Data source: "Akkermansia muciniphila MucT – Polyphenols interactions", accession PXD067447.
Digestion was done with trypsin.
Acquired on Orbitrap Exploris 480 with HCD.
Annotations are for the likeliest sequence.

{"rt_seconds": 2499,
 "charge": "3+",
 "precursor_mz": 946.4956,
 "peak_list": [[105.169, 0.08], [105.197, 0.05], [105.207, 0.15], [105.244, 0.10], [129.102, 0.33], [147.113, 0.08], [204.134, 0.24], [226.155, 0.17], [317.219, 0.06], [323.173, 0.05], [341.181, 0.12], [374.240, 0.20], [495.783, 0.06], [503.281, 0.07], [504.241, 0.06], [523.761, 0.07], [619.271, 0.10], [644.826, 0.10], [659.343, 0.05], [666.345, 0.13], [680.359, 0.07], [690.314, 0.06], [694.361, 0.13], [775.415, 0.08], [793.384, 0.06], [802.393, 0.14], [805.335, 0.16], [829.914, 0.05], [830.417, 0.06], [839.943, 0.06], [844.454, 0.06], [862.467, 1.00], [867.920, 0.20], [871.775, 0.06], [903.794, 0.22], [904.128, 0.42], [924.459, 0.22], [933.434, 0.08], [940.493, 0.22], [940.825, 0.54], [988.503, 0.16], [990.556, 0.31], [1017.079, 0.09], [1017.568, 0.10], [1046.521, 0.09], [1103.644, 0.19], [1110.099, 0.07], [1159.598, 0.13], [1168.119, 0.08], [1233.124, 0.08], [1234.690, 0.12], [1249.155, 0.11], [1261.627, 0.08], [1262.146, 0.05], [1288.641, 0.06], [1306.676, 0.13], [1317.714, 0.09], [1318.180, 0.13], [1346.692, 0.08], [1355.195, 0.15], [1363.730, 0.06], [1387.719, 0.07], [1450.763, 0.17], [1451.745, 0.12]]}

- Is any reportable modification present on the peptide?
  No, nothing to report.

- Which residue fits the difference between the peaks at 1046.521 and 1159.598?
  The step is 113.077; leucine or isoleucine (L/I) has residue mass 113.084 and matches it.

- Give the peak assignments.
  y1-H2O at 129.102; y1 at 147.113; y2 at 204.134; b2 at 226.155; y3 at 317.219; b3-H2O at 323.173; b3 at 341.181; y4 at 374.240; y9 2+ at 495.783; y5 at 503.281; b4 at 504.241; b9 2+ at 523.761; b5 at 619.271; b11 2+ at 644.826; int(PVYEGL) at 659.343; y6 at 666.345; b6 at 690.314; b12 2+ at 694.361; y14 2+ at 775.415; b14-H2O 2+ at 793.384; b14 2+ at 802.393; b7 at 805.335; y15 2+ at 839.943; y8-H2O at 844.454; y8 at 862.467; b15 2+ at 867.920; y24 3+ at 903.794; y24 3+ isotope at 904.128; b16 2+ at 924.459; b8 at 933.434; prec-H2O 3+ at 940.493; prec-NH3 3+ at 940.825; b17 2+ at 988.503; y9 at 990.556; y18 2+ at 1017.079; b9 at 1046.521; y10 at 1103.644; y20 2+ at 1110.099; b10 at 1159.598; y11 at 1234.690; y22 2+ at 1249.155; b11 at 1288.641; y23 2+ at 1306.676; y12-NH3 at 1346.692; y24 2+ at 1355.195; y12 at 1363.730; b12 at 1387.719; y13 at 1450.763

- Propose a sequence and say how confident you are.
  KPDYDADKLIEVSEMLKPVYEGLGK [99%]